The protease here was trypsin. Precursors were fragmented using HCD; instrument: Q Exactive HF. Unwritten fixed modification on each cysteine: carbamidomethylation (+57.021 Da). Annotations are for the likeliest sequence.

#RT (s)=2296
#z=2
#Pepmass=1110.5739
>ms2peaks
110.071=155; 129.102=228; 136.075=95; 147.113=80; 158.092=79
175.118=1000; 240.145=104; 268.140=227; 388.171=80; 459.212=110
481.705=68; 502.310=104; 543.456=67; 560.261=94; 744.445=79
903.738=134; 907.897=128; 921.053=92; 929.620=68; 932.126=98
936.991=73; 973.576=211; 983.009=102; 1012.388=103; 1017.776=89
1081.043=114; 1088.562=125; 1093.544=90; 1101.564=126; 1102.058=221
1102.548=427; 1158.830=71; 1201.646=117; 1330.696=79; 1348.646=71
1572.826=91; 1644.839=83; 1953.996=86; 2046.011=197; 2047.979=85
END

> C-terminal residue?
That is arginine (R).

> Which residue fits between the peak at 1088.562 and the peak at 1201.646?
They sit 113.084 apart, and that matches leucine or isoleucine (L/I) (residue mass 113.084).

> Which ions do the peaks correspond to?
m/z 110.071: Imm-H
m/z 158.092: y1-17
m/z 175.118: y1
m/z 240.145: a2
m/z 268.140: b2
m/z 388.171: b3-17
m/z 459.212: b4-17
m/z 502.310: y4
m/z 560.261: b5-17
m/z 744.445: y6
m/z 1088.562: y9
m/z 1101.564: precursor-18^2+
m/z 1102.058: precursor-17^2+
m/z 1201.646: y10
m/z 1330.696: y11
m/z 1348.646: b12
m/z 1572.826: y13
m/z 2046.011: b18

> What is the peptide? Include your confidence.
(-17.03)-QRHATALEELSEQLEQAKR
How sure: very high
Other contenders: nothing close

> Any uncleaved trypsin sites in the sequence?
Yes: after R2 and K18 (2 in all).

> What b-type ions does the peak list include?
b2, b12 and b18.

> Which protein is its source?
Myosin-10 (Myh10, Q61879), residues 1199 to 1217.

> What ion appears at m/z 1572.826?
Identity of m/z 1572.826: y13 - the last 13 residues (LEELSEQLEQAKR), charge 1+.